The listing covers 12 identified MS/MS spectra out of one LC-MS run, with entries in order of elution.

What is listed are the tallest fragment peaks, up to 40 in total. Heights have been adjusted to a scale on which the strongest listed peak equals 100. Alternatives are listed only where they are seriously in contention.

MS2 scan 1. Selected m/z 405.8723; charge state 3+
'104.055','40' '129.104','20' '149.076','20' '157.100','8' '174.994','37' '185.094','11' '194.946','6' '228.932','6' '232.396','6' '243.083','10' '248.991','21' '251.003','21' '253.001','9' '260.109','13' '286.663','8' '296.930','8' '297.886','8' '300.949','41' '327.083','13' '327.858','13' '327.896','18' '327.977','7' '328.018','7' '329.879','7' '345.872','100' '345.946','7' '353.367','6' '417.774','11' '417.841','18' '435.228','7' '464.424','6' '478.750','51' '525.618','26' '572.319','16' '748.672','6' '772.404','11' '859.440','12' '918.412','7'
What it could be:
* MQPSAEGPDRK, 90%
Backbone bonds with an ion: 4 of 10
Protein's organism: Leuconostoc gelidum
Fragment annotation:
'104.055','40' [immonium M] '129.104','20' [y1-H2O] '149.076','20' [unassigned] '157.100','8' [unassigned] '174.994','37' [unassigned] '185.094','11' [unassigned] '194.946','6' [unassigned] '228.932','6' [unassigned] '232.396','6' [unassigned] '243.083','10' [b2-NH3] '248.991','21' [unassigned] '251.003','21' [unassigned] '253.001','9' [unassigned] '260.109','13' [b2] '286.663','8' [y5++] '296.930','8' [unassigned] '297.886','8' [unassigned] '300.949','41' [unassigned] '327.083','13' [unassigned] '327.858','13' [unassigned] '327.896','18' [unassigned] '327.977','7' [unassigned] '328.018','7' [unassigned] '329.879','7' [unassigned] '345.872','100' [unassigned] '345.946','7' [unassigned] '353.367','6' [unassigned] '417.774','11' [unassigned] '417.841','18' [unassigned] '435.228','7' [unassigned] '464.424','6' [unassigned] '478.750','51' [y9++] '525.618','26' [unassigned] '572.319','16' [y5] '748.672','6' [unassigned] '772.404','11' [y7] '859.440','12' [y8] '918.412','7' [unassigned]

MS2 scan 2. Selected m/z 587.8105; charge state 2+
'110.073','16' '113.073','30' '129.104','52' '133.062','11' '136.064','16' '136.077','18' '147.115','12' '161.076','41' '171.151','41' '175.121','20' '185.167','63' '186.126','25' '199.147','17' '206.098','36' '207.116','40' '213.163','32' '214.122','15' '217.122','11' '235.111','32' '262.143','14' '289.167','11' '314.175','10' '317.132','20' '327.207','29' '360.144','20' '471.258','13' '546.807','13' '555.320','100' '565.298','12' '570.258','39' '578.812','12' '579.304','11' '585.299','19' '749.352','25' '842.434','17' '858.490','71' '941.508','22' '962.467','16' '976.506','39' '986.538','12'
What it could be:
* LVNVSDKNAQS, 90%
Backbone bonds with an ion: 4 of 10
Protein's organism: Leuconostoc gelidum
Fragment annotation:
'110.073','16' [unassigned] '113.073','30' [unassigned] '129.104','52' [unassigned] '133.062','11' [unassigned] '136.064','16' [unassigned] '136.077','18' [unassigned] '147.115','12' [unassigned] '161.076','41' [unassigned] '171.151','41' [unassigned] '175.121','20' [unassigned] '185.167','63' [a2] '186.126','25' [unassigned] '199.147','17' [unassigned] '206.098','36' [unassigned] '207.116','40' [unassigned] '213.163','32' [b2] '214.122','15' [unassigned] '217.122','11' [unassigned] '235.111','32' [unassigned] '262.143','14' [unassigned] '289.167','11' [unassigned] '314.175','10' [unassigned] '317.132','20' [unassigned] '327.207','29' [b3] '360.144','20' [unassigned] '471.258','13' [b9++] '546.807','13' [unassigned] '555.320','100' [unassigned] '565.298','12' [unassigned] '570.258','39' [unassigned] '578.812','12' [parent-H2O++] '579.304','11' [parent-NH3++] '585.299','19' [unassigned] '749.352','25' [y7] '842.434','17' [unassigned] '858.490','71' [unassigned] '941.508','22' [b9] '962.467','16' [y9] '976.506','39' [unassigned] '986.538','12' [unassigned]

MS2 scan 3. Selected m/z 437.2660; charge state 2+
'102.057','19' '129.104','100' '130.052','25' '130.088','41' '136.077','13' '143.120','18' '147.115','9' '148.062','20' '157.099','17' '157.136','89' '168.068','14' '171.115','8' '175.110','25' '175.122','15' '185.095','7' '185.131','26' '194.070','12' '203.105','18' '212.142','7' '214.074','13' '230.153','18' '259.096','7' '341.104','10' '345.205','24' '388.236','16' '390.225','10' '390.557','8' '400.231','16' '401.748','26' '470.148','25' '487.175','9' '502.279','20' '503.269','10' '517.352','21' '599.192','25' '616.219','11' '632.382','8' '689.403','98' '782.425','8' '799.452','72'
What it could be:
* ALGDTIKR, 99%
Backbone bonds with an ion: 5 of 7
Fragment annotation:
'102.057','19' [unassigned] '129.104','100' [unassigned] '130.052','25' [unassigned] '130.088','41' [unassigned] '136.077','13' [unassigned] '143.120','18' [unassigned] '147.115','9' [unassigned] '148.062','20' [unassigned] '157.099','17' [unassigned] '157.136','89' [a2] '168.068','14' [unassigned] '171.115','8' [unassigned] '175.110','25' [unassigned] '175.122','15' [y1] '185.095','7' [unassigned] '185.131','26' [b2] '194.070','12' [unassigned] '203.105','18' [unassigned] '212.142','7' [unassigned] '214.074','13' [unassigned] '230.153','18' [unassigned] '259.096','7' [unassigned] '341.104','10' [unassigned] '345.205','24' [y6++] '388.236','16' [unassigned] '390.225','10' [unassigned] '390.557','8' [unassigned] '400.231','16' [unassigned] '401.748','26' [y7++] '470.148','25' [unassigned] '487.175','9' [unassigned] '502.279','20' [unassigned] '503.269','10' [unassigned] '517.352','21' [y4] '599.192','25' [unassigned] '616.219','11' [unassigned] '632.382','8' [y5] '689.403','98' [y6] '782.425','8' [unassigned] '799.452','72' [unassigned]

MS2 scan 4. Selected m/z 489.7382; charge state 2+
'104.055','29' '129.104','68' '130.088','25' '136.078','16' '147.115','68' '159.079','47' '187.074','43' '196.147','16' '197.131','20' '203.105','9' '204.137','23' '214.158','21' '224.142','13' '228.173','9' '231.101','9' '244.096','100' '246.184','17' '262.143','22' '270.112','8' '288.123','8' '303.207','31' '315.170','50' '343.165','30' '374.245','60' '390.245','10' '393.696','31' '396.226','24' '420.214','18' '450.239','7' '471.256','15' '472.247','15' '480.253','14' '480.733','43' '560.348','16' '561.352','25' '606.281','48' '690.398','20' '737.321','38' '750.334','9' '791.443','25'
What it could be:
* QLMGESEGK, 99%
Backbone bonds with an ion: 5 of 8
Fragment annotation:
'104.055','29' [immonium M] '129.104','68' [y1-H2O] '130.088','25' [y1-NH3] '136.078','16' [unassigned] '147.115','68' [y1] '159.079','47' [unassigned] '187.074','43' [unassigned] '196.147','16' [unassigned] '197.131','20' [unassigned] '203.105','9' [unassigned] '204.137','23' [y2] '214.158','21' [a2] '224.142','13' [b2-H2O] '228.173','9' [unassigned] '231.101','9' [unassigned] '244.096','100' [unassigned] '246.184','17' [unassigned] '262.143','22' [unassigned] '270.112','8' [unassigned] '288.123','8' [unassigned] '303.207','31' [unassigned] '315.170','50' [y3-H2O] '343.165','30' [unassigned] '374.245','60' [unassigned] '390.245','10' [unassigned] '393.696','31' [unassigned] '396.226','24' [unassigned] '420.214','18' [y4] '450.239','7' [unassigned] '471.256','15' [unassigned] '472.247','15' [unassigned] '480.253','14' [unassigned] '480.733','43' [parent-H2O++] '560.348','16' [unassigned] '561.352','25' [unassigned] '606.281','48' [y6] '690.398','20' [unassigned] '737.321','38' [y7] '750.334','9' [unassigned] '791.443','25' [unassigned]

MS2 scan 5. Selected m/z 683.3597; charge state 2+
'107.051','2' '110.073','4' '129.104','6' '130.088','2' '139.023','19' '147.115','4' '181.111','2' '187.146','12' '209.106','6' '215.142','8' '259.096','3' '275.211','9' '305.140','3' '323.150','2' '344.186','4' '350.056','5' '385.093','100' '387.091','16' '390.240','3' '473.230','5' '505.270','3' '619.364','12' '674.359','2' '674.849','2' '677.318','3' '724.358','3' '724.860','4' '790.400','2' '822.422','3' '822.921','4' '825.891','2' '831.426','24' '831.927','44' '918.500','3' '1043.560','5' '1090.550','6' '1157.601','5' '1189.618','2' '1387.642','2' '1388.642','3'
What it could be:
* HANPNLDVSVGSR, 90%
Backbone bonds with an ion: 3 of 12
Fragment annotation:
'107.051','2' [unassigned] '110.073','4' [immonium H] '129.104','6' [unassigned] '130.088','2' [unassigned] '139.023','19' [unassigned] '147.115','4' [unassigned] '181.111','2' [a2] '187.146','12' [unassigned] '209.106','6' [b2] '215.142','8' [unassigned] '259.096','3' [unassigned] '275.211','9' [unassigned] '305.140','3' [b3-H2O] '323.150','2' [b3] '344.186','4' [unassigned] '350.056','5' [unassigned] '385.093','100' [unassigned] '387.091','16' [unassigned] '390.240','3' [unassigned] '473.230','5' [unassigned] '505.270','3' [y5] '619.364','12' [unassigned] '674.359','2' [parent-H2O++] '674.849','2' [parent-NH3++] '677.318','3' [unassigned] '724.358','3' [unassigned] '724.860','4' [unassigned] '790.400','2' [unassigned] '822.422','3' [unassigned] '822.921','4' [unassigned] '825.891','2' [unassigned] '831.426','24' [unassigned] '831.927','44' [unassigned] '918.500','3' [unassigned] '1043.560','5' [y10] '1090.550','6' [unassigned] '1157.601','5' [y11] '1189.618','2' [unassigned] '1387.642','2' [unassigned] '1388.642','3' [unassigned]

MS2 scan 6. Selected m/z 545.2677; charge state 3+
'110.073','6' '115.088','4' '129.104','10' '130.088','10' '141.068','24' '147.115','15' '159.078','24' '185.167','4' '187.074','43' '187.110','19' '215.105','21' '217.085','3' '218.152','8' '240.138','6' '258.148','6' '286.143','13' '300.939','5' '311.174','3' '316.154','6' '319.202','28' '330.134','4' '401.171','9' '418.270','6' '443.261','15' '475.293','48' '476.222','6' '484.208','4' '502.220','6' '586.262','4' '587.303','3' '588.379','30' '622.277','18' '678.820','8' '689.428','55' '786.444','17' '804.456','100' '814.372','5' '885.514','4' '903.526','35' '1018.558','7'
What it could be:
* REDGQLDHYELMK, 90%
Backbone bonds with an ion: 6 of 12
Fragment annotation:
'110.073','6' [immonium H] '115.088','4' [unassigned] '129.104','10' [y1-H2O] '130.088','10' [y1-NH3] '141.068','24' [unassigned] '147.115','15' [y1] '159.078','24' [unassigned] '185.167','4' [unassigned] '187.074','43' [unassigned] '187.110','19' [unassigned] '215.105','21' [unassigned] '217.085','3' [unassigned] '218.152','8' [unassigned] '240.138','6' [unassigned] '258.148','6' [unassigned] '286.143','13' [unassigned] '300.939','5' [unassigned] '311.174','3' [unassigned] '316.154','6' [unassigned] '319.202','28' [unassigned] '330.134','4' [unassigned] '401.171','9' [unassigned] '418.270','6' [unassigned] '443.261','15' [unassigned] '475.293','48' [unassigned] '476.222','6' [b8++] '484.208','4' [unassigned] '502.220','6' [unassigned] '586.262','4' [b5] '587.303','3' [unassigned] '588.379','30' [unassigned] '622.277','18' [b10++] '678.820','8' [b11++] '689.428','55' [unassigned] '786.444','17' [unassigned] '804.456','100' [unassigned] '814.372','5' [b7] '885.514','4' [unassigned] '903.526','35' [unassigned] '1018.558','7' [unassigned]
Further peaks fit a co-eluting peptide: ADVDTLGVTAK (2+, m/z 545.30): b2 187.074, y2 218.152, b3 286.143, y3 319.202, b4 401.171, y4 418.270, y5 475.293, b5 502.220, y6 588.379, y7 689.428, y8 804.456, y9 903.526

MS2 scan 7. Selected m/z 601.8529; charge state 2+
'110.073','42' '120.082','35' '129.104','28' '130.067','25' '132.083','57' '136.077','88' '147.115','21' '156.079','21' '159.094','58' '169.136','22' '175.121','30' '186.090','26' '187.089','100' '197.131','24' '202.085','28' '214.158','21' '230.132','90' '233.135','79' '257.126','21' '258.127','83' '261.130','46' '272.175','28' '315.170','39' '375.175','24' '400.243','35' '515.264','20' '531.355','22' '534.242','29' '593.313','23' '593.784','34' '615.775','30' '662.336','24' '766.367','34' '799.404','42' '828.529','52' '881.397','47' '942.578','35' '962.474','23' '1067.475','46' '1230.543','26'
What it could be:
* M[Oxidation]INPTVGTIIK, 90%
Backbone bonds with an ion: 4 of 10
Fragment annotation:
'110.073','42' [unassigned] '120.082','35' [unassigned] '129.104','28' [y1-H2O] '130.067','25' [unassigned] '132.083','57' [unassigned] '136.077','88' [unassigned] '147.115','21' [y1] '156.079','21' [unassigned] '159.094','58' [unassigned] '169.136','22' [unassigned] '175.121','30' [unassigned] '186.090','26' [unassigned] '187.089','100' [unassigned] '197.131','24' [b2-CH4SO] '202.085','28' [unassigned] '214.158','21' [unassigned] '230.132','90' [unassigned] '233.135','79' [a2] '257.126','21' [unassigned] '258.127','83' [unassigned] '261.130','46' [b2] '272.175','28' [unassigned] '315.170','39' [unassigned] '375.175','24' [b3] '400.243','35' [unassigned] '515.264','20' [unassigned] '531.355','22' [y5] '534.242','29' [unassigned] '593.313','23' [unassigned] '593.784','34' [unassigned] '615.775','30' [unassigned] '662.336','24' [unassigned] '766.367','34' [unassigned] '799.404','42' [unassigned] '828.529','52' [y8] '881.397','47' [unassigned] '942.578','35' [y9] '962.474','23' [unassigned] '1067.475','46' [unassigned] '1230.543','26' [unassigned]
Further peaks fit a co-eluting peptide: AWNSLYWDNHDQPR (3+, m/z 601.28): y1 175.121, b2 258.127, y2 272.175, y4 515.264, y6 766.367, y7 881.397, y8 1067.475, y9 1230.543

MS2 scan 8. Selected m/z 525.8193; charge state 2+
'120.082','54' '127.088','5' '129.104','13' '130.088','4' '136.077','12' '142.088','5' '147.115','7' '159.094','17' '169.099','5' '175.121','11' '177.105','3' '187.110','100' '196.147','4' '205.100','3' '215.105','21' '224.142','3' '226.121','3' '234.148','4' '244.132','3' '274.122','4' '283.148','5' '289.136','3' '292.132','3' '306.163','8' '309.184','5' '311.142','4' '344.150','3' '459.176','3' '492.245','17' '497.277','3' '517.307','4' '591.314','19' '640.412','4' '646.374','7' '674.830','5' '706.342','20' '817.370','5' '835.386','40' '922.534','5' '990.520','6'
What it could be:
* KDLLAYLSK, 90%
Backbone bonds with an ion: 4 of 8
Fragment annotation:
'120.082','54' [unassigned] '127.088','5' [unassigned] '129.104','13' [y1-H2O] '130.088','4' [y1-NH3] '136.077','12' [immonium Y] '142.088','5' [unassigned] '147.115','7' [y1] '159.094','17' [unassigned] '169.099','5' [unassigned] '175.121','11' [unassigned] '177.105','3' [unassigned] '187.110','100' [unassigned] '196.147','4' [unassigned] '205.100','3' [unassigned] '215.105','21' [unassigned] '224.142','3' [unassigned] '226.121','3' [b2-H2O] '234.148','4' [y2] '244.132','3' [b2] '274.122','4' [unassigned] '283.148','5' [unassigned] '289.136','3' [unassigned] '292.132','3' [unassigned] '306.163','8' [unassigned] '309.184','5' [unassigned] '311.142','4' [unassigned] '344.150','3' [unassigned] '459.176','3' [unassigned] '492.245','17' [unassigned] '497.277','3' [unassigned] '517.307','4' [parent-NH3++] '591.314','19' [unassigned] '640.412','4' [unassigned] '646.374','7' [unassigned] '674.830','5' [unassigned] '706.342','20' [unassigned] '817.370','5' [unassigned] '835.386','40' [unassigned] '922.534','5' [y8] '990.520','6' [unassigned]

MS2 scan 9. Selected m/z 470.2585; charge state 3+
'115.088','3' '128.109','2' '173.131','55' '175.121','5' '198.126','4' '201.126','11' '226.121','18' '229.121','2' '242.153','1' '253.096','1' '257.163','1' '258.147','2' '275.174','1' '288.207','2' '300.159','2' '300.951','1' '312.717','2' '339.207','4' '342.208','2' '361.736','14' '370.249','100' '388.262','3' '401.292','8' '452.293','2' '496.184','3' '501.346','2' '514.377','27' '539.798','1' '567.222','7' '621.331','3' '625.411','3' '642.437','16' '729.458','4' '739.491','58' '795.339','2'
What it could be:
* DHDQAIDILLQK, 90%
Backbone bonds with an ion: 8 of 11
Fragment annotation:
'115.088','3' [unassigned] '128.109','2' [unassigned] '173.131','55' [unassigned] '175.121','5' [unassigned] '198.126','4' [unassigned] '201.126','11' [unassigned] '226.121','18' [unassigned] '229.121','2' [unassigned] '242.153','1' [unassigned] '253.096','1' [b2] '257.163','1' [y2-H2O] '258.147','2' [y2-NH3] '275.174','1' [y2] '288.207','2' [unassigned] '300.159','2' [unassigned] '300.951','1' [unassigned] '312.717','2' [unassigned] '339.207','4' [unassigned] '342.208','2' [unassigned] '361.736','14' [unassigned] '370.249','100' [y3-H2O] '388.262','3' [y3] '401.292','8' [unassigned] '452.293','2' [unassigned] '496.184','3' [b4] '501.346','2' [y4] '514.377','27' [unassigned] '539.798','1' [unassigned] '567.222','7' [b5] '621.331','3' [unassigned] '625.411','3' [unassigned] '642.437','16' [unassigned] '729.458','4' [y6] '739.491','58' [unassigned] '795.339','2' [b7]

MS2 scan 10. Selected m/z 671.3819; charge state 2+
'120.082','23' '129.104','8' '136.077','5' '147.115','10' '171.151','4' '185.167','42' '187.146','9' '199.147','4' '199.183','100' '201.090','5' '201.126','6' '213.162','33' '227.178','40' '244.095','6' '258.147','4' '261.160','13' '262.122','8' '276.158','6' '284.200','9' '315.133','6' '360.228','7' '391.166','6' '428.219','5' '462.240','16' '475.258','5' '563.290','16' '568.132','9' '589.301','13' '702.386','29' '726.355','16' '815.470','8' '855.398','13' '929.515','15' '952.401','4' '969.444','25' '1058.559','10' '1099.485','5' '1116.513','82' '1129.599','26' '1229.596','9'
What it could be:
* VLAENILNDVGGK, 99%
Backbone bonds with an ion: 10 of 12
Protein's organism: Leuconostoc gelidum
Fragment annotation:
'120.082','23' [unassigned] '129.104','8' [y1-H2O] '136.077','5' [unassigned] '147.115','10' [y1] '171.151','4' [unassigned] '185.167','42' [a2] '187.146','9' [unassigned] '199.147','4' [unassigned] '199.183','100' [unassigned] '201.090','5' [unassigned] '201.126','6' [unassigned] '213.162','33' [b2] '227.178','40' [unassigned] '244.095','6' [unassigned] '258.147','4' [unassigned] '261.160','13' [y3] '262.122','8' [unassigned] '276.158','6' [unassigned] '284.200','9' [b3] '315.133','6' [int. AEN] '360.228','7' [y4] '391.166','6' [unassigned] '428.219','5' [int. LAEN] '462.240','16' [unassigned] '475.258','5' [y5] '563.290','16' [unassigned] '568.132','9' [unassigned] '589.301','13' [y6] '702.386','29' [y7] '726.355','16' [unassigned] '815.470','8' [y8] '855.398','13' [unassigned] '929.515','15' [y9] '952.401','4' [unassigned] '969.444','25' [unassigned] '1058.559','10' [y10] '1099.485','5' [unassigned] '1116.513','82' [unassigned] '1129.599','26' [y11] '1229.596','9' [unassigned]

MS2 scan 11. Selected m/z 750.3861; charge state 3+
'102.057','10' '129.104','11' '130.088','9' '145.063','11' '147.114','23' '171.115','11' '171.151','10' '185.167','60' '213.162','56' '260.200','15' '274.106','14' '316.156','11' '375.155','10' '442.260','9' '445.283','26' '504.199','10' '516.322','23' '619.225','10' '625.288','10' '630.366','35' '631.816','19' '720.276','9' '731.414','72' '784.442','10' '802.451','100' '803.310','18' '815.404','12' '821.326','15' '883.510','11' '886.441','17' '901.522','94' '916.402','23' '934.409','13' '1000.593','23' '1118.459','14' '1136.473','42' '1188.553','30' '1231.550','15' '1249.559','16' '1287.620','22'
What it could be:
* SGETEDTTISDLVVATNAGQIK, 99%
Backbone bonds with an ion: 18 of 21
Fragment annotation:
'102.057','10' [immonium E] '129.104','11' [y1-H2O] '130.088','9' [y1-NH3] '145.063','11' [b2] '147.114','23' [y1] '171.115','11' [int. VA] '171.151','10' [unassigned] '185.167','60' [int. LV-CO] '213.162','56' [int. LV] '260.200','15' [y2] '274.106','14' [b3] '316.156','11' [int. ISD] '375.155','10' [b4] '442.260','9' [y9-H2O++] '445.283','26' [y4] '504.199','10' [b5] '516.322','23' [y5] '619.225','10' [b6] '625.288','10' [unassigned] '630.366','35' [y6] '631.816','19' [unassigned] '720.276','9' [b7] '731.414','72' [y7] '784.442','10' [y8-H2O] '802.451','100' [y8] '803.310','18' [b8-H2O] '815.404','12' [unassigned] '821.326','15' [b8] '883.510','11' [y9-H2O] '886.441','17' [unassigned] '901.522','94' [y9] '916.402','23' [b9-H2O] '934.409','13' [b9] '1000.593','23' [y10] '1118.459','14' [b11-H2O] '1136.473','42' [b11] '1188.553','30' [unassigned] '1231.550','15' [b12-H2O] '1249.559','16' [b12] '1287.620','22' [unassigned]

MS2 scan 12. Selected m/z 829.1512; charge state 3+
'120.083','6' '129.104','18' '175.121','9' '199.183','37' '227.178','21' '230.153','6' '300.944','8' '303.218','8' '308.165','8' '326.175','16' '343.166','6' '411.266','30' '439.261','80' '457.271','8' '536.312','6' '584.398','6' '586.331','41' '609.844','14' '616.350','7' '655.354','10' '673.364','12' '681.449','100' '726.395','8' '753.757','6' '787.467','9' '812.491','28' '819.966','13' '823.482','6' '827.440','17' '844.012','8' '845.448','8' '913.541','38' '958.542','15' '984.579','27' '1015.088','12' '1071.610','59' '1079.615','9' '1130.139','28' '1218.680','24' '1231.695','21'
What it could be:
* LLTELNDIITKPVADAYAQLRK, 90%
Backbone bonds with an ion: 8 of 21
Fragment annotation:
'120.083','6' [unassigned] '129.104','18' [y1-H2O] '175.121','9' [unassigned] '199.183','37' [a2] '227.178','21' [b2] '230.153','6' [unassigned] '300.944','8' [unassigned] '303.218','8' [y2] '308.165','8' [unassigned] '326.175','16' [unassigned] '343.166','6' [int. LND] '411.266','30' [unassigned] '439.261','80' [b4-H2O] '457.271','8' [b4] '536.312','6' [unassigned] '584.398','6' [unassigned] '586.331','41' [unassigned] '609.844','14' [unassigned] '616.350','7' [y11++] '655.354','10' [unassigned] '673.364','12' [unassigned] '681.449','100' [unassigned] '726.395','8' [unassigned] '753.757','6' [y20+++] '787.467','9' [y14++] '812.491','28' [unassigned] '819.966','13' [unassigned] '823.482','6' [unassigned] '827.440','17' [unassigned] '844.012','8' [y15++] '845.448','8' [unassigned] '913.541','38' [unassigned] '958.542','15' [y17++] '984.579','27' [unassigned] '1015.088','12' [y18++] '1071.610','59' [unassigned] '1079.615','9' [y19++] '1130.139','28' [y20++] '1218.680','24' [unassigned] '1231.695','21' [y11]

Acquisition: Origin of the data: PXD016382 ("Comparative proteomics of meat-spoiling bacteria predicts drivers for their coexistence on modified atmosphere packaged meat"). The sample: material: bacterial cells; medium: meat simulation medium; time: exponential growth phase. Enzymatic digestion was performed using trypsin. Which instrument and fragmentation? Q Exactive HF-X and HCD.